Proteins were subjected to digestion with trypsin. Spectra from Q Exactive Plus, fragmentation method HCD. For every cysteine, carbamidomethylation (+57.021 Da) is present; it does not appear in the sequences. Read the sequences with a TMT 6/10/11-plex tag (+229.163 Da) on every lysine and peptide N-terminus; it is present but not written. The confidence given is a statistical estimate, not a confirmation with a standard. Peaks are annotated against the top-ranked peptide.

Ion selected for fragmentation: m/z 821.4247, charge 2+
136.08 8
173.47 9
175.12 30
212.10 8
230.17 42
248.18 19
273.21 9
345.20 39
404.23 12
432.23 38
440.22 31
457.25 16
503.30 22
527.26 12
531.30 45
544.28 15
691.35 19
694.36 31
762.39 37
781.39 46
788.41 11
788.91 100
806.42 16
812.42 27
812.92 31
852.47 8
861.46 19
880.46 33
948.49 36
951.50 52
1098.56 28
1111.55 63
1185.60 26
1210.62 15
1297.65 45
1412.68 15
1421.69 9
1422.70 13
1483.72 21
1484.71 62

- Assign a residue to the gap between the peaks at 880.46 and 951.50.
  With a residue mass of 71.04, alanine (A) matches the gap of 71.04.

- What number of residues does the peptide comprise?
  The peptide is 13 residues long.

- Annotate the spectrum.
  m/z 175.12: y1
m/z 457.25: y4
m/z 544.28: y5
m/z 691.35: y6
m/z 762.39: y7
m/z 861.46: y8
m/z 948.49: y9
m/z 1111.55: y10
m/z 1210.62: y11
m/z 1297.65: y12
m/z 345.20: b1
m/z 432.23: b2
m/z 531.30: b3
m/z 694.36: b4
m/z 781.39: b5
m/z 880.46: b6
m/z 951.50: b7
m/z 1098.56: b8
m/z 1185.60: b9
m/z 440.22: y4-NH3
m/z 527.26: y5-NH3
m/z 404.23: a2
m/z 503.30: a3
m/z 852.47: a6
m/z 812.42: p-H2O++
m/z 812.92: p-NH3++
m/z 212.10: PN internal
m/z 136.08: immonium Y
m/z 230.17: cleaved tag

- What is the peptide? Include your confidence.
  1. DSVYSVAFSPNAR (prob. 0.99)

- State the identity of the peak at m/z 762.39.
  Identity of m/z 762.39: y7 - the last 7 residues (AFSPNAR), charge 1+.

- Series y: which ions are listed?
  y1, y4, y5, y6, y7, y8, y9, y10, y11 and y12.

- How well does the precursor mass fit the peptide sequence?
  The deviation from the calculated m/z of 821.4253 is -0.8 ppm.

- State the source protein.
  Putative transcriptional repressor protein (CTHT_0070220, G0SHJ3, Chaetomium thermophilum), residues 489 to 501.